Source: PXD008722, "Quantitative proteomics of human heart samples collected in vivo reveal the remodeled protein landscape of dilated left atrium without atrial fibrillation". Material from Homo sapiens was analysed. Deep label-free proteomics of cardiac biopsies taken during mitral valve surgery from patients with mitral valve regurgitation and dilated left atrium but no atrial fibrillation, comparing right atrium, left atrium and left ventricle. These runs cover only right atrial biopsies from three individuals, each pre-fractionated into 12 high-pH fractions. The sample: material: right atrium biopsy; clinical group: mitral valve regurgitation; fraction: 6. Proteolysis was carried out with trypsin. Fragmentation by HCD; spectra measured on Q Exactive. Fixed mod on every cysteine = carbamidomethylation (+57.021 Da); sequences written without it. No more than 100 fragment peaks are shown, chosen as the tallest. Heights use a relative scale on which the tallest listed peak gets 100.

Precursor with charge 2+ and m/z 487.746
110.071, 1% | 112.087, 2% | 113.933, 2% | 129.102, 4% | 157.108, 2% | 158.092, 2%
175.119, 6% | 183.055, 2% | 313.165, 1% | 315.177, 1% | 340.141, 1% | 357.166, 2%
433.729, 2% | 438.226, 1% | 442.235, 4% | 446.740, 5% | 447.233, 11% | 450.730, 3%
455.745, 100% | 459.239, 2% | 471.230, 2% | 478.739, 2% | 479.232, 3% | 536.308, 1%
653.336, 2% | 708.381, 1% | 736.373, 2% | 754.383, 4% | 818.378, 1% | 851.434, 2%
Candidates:
1) RTGPPM(ox)GSR (high, 90%)
Modifications: oxidation on M6
Calculated monoisotopic mass: 973.4763 Da
Explained intensity: 72%
Bond coverage: 3 of 8
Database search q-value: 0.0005
Taxon: Homo sapiens
Ion assignments: 455.75 -> precursor-CH4SO++, 175.12 -> y_1, 754.38 -> y_8-CH4SO, 479.23 -> precursor-NH3++, 478.74 -> precursor-H2O++, 157.11 -> y_1-H2O, 158.09 -> y_1-NH3, 736.37 -> b_8-CH4SO, 653.34 -> y_7-CH4SO, 112.09 -> Imm-R-NH3, 818.38 -> y_8, 315.18 -> b_3